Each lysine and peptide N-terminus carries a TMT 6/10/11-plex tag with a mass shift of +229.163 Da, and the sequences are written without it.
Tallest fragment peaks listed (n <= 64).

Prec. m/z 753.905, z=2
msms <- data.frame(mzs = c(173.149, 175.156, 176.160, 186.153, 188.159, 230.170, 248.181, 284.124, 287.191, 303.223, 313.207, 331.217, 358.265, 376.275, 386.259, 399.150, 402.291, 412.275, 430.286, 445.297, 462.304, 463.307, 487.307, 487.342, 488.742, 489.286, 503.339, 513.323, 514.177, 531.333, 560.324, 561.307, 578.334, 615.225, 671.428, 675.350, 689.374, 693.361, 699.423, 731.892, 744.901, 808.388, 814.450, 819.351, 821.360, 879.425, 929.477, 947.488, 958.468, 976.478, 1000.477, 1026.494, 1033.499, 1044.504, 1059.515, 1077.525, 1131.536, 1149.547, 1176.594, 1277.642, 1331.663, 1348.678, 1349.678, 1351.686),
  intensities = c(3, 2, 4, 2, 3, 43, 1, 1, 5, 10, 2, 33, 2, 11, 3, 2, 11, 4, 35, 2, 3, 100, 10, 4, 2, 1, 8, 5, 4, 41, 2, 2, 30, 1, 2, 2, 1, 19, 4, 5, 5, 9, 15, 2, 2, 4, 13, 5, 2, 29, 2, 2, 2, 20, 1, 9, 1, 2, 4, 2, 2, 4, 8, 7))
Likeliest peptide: TVTPADDDSK
Estimated confidence: 0.99
Calculated monoisotopic mass: 1505.7979 Da | Explained intensity: 85% | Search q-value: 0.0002 | Neutral mass: 1505.795 Da
Peak identities: 463.307 = y2; 230.170 = whole tag; 531.333 = b3; 430.286 = b2; 331.217 = b1; 578.334 = y3; 976.478 = y7; 1044.504 = b8; 693.361 = y4; 814.450 = b6; 929.477 = b7; 376.275 = y1; 402.291 = a2; 303.223 = a1; 808.388 = y5; 1077.525 = y8; 503.339 = a3; 744.901 = prec-18^2; 513.323 = b3-18; 412.275 = b2-18; 514.177 = internal PADDD; 879.425 = y6; 699.423 = b5; 1176.594 = y9; 958.468 = y7-18; 399.150 = internal PADD; 561.307 = y3-17; 488.742 = y7^2; 671.428 = a5; 445.297 = y2-18; 1026.494 = b8-18; 358.265 = y1-18; 560.324 = y3-18; 675.350 = y4-18; 284.124 = internal PAD; 1131.536 = b9; 1059.515 = y8-18

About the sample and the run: In terms of species, the sample is from Drosophila melanogaster. Protein cleavage by trypsin. Recorded with HCD fragmentation (instrument: Orbitrap Fusion).